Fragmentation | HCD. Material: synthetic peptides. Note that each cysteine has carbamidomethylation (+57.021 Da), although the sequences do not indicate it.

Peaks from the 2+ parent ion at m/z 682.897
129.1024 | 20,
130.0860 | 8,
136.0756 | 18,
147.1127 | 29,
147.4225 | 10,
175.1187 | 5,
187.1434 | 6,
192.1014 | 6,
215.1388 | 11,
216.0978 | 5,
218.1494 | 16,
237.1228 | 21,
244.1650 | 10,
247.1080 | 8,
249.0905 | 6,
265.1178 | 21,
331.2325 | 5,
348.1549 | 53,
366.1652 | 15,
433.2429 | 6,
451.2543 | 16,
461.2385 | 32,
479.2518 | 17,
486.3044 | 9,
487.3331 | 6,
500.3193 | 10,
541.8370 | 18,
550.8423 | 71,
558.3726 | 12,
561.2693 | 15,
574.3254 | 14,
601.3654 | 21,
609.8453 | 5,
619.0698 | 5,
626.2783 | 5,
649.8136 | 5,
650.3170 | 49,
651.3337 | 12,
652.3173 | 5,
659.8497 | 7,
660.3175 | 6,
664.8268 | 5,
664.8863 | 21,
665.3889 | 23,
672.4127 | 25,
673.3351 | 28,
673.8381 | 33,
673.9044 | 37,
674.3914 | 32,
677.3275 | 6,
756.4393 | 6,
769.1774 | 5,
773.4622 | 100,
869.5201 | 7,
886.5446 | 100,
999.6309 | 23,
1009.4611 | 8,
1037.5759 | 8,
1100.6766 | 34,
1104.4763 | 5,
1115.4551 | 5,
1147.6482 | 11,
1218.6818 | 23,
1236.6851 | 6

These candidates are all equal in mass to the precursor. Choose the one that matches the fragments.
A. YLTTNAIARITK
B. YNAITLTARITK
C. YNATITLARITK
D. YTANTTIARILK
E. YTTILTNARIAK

Best fit: E
Matched b and y ion counts: 6 for A, 4 for B, 4 for C, 7 for D and 20 for E.

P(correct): 99%
Explained peaks: 129.1024 y1-18 | 130.0860 y1-17 | 136.0756 immonium Y | 147.1127 y1 | 187.1434 internal TI-28 | 215.1388 internal TI | 216.0978 internal TN | 218.1494 y2 | 237.1228 a2 | 247.1080 b2-18 | 265.1178 b2 | 331.2325 y3 | 348.1549 b3-18 | 366.1652 b3 | 451.2543 a4 | 461.2385 b4-18 | 479.2518 b4 | 487.3331 y4 | 500.3193 y9^2+ | 541.8370 y10-18^2+ | 550.8423 y10^2+ | 558.3726 y5 | 574.3254 b10^2+ | 601.3654 y11^2+ | 609.8453 b11^2+ | 672.4127 y6 | 756.4393 y7-17 | 773.4622 y7 | 869.5201 y8-17 | 886.5446 y8 | 999.6309 y9 | 1100.6766 y10 | 1147.6482 b10 | 1218.6818 b11